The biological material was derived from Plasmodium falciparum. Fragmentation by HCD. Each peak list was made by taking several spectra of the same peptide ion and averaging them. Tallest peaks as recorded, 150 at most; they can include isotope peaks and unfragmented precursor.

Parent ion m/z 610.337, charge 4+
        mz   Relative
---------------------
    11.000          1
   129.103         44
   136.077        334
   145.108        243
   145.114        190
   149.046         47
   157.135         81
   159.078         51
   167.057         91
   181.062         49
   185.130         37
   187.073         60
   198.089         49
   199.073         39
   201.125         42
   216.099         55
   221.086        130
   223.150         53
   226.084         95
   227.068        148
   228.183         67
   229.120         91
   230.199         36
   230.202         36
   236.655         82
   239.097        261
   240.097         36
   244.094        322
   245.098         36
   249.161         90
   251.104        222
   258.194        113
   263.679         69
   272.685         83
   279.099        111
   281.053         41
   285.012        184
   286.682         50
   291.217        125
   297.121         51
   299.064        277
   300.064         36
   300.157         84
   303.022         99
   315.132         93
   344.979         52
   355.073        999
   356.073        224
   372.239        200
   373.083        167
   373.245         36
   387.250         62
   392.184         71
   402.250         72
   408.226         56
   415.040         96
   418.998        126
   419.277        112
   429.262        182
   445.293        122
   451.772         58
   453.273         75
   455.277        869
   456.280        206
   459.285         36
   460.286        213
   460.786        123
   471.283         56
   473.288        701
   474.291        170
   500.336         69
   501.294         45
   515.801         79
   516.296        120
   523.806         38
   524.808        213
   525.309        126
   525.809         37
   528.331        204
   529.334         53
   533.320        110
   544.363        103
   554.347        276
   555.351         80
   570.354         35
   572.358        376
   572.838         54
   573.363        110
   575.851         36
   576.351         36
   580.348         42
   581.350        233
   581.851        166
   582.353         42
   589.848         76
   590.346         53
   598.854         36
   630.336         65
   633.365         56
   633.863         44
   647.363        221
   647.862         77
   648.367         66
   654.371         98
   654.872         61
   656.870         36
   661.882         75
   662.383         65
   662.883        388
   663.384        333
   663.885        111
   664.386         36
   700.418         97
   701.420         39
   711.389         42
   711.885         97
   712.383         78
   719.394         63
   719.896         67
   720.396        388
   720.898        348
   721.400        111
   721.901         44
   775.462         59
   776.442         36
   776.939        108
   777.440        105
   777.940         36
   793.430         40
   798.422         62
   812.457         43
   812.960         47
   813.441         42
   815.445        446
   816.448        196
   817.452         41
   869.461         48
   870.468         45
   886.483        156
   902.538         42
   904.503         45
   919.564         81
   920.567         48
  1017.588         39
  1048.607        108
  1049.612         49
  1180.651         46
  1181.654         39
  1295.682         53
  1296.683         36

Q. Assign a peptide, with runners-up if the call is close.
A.
  [iTRAQ4plex]-INTVQDAIDYIEK[iTRAQ4plex]NNK[iTRAQ4plex]Q - 0.99

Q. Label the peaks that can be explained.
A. 136.077 = imm. Y; 145.108 = intact tag; 157.135 = int(AI-CO); 159.078 = int(DA-CO); 185.130 = int(AI); 187.073 = int(DA); 198.089 = int(NT-H2O); 201.125 = int(TV); 216.099 = int(NT); 229.120 = int(ID); 230.199 = a1; 244.094 = int(QD); 245.098 = int(QD) isotope; 251.104 = int(DY-CO); 258.194 = b1; 279.099 = int(DY); 300.157 = int(DAI); 315.132 = int(QDA); 372.239 = b2; 373.245 = b2 isotope; 387.250 = int(K[iTRAQ4plex]N); 392.184 = int(IDY); 402.250 = y2-NH3; 419.277 = y2; 445.293 = a3; 451.772 = y5-NH3++; 455.277 = b3-H2O; 456.280 = b3-H2O isotope; 460.286 = y5++; 460.786 = y5++ isotope; 473.288 = b3; 474.291 = b3 isotope; 501.294 = int(K[iTRAQ4plex]NN); 515.801 = y6-H2O++; 516.296 = y3-NH3; 524.808 = y6++; 525.309 = y6++ isotope; 525.809 = y6++ 2nd isotope; 533.320 = y3; 544.363 = a4; 554.347 = b4-H2O; 555.351 = b4-H2O isotope; 572.358 = b4; 572.838 = y7-NH3++; 573.363 = b4 isotope; 581.350 = y7++; 581.851 = y7++ isotope; 582.353 = y7++ 2nd isotope; 630.336 = y4-NH3; 647.363 = y4; 648.367 = y4 isotope; 654.371 = y8-NH3++; 654.872 = y8-NH3++ isotope; 662.883 = y8++; 663.384 = y8++ isotope; 663.885 = y8++ 2nd isotope; 664.386 = y8++ 3rd isotope; 700.418 = b5; 701.420 = b5 isotope; 711.389 = y9-H2O++; 711.885 = y9-NH3++; 712.383 = y9-NH3++ isotope; 720.396 = y9++; 720.898 = y9++ isotope; 721.400 = y9++ 2nd isotope; 721.901 = y9++ 3rd isotope; 776.939 = y10++; 777.440 = y10++ isotope; 777.940 = y10++ 2nd isotope; 798.422 = b6-NH3; 812.457 = y11++; 812.960 = y11++ isotope; 815.445 = b6; 816.448 = b6 isotope; 817.452 = b6 2nd isotope; 869.461 = b7-NH3; 870.468 = b7-NH3 isotope; 886.483 = b7; 902.538 = y5-NH3; 919.564 = y5; 920.567 = y5 isotope; 1048.607 = y6; 1049.612 = y6 isotope

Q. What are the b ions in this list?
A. b1, b2, b3, b4, b5, b6 and b7.

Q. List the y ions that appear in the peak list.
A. y2, y3, y4, y5, y6, y7, y8, y9, y10 and y11.